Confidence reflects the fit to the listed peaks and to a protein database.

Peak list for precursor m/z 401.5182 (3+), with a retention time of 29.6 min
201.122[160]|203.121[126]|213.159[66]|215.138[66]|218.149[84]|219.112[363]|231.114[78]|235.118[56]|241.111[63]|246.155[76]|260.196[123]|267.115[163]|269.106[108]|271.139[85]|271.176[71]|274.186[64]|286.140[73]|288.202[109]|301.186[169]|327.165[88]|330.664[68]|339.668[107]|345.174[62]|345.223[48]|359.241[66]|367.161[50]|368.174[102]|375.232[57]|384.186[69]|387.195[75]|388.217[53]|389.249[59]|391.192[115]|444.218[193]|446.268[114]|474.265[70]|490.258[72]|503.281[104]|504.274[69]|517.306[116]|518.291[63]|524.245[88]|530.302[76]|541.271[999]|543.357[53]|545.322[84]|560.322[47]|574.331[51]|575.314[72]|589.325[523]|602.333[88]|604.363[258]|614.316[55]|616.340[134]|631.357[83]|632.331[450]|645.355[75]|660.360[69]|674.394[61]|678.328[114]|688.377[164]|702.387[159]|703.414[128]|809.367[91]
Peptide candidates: {"YMVMHPGPDR": "98%"}
Precursor mass error: -3.7 ppm; Explained intensity: 27%; Bond coverage: 5 of 9; Order not fixed by the main ion series: Y1-V3, P8-R10
Fragment ions: a2 (267.115) | y5++ (271.139) | y6-H2O++ (330.664) | y6++ (339.668) | int(PGPD) (367.161) | int(VMH) (368.174) | y3 (387.195) | y4 (444.218) | y5-NH3 (524.245) | y5 (541.271) | y6 (678.328) | y7 (809.367)

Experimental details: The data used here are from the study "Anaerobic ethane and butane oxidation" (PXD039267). Proteolysis was carried out with trypsin. For these measurements the instrument was Q Exactive and fragmentation was done by HCD.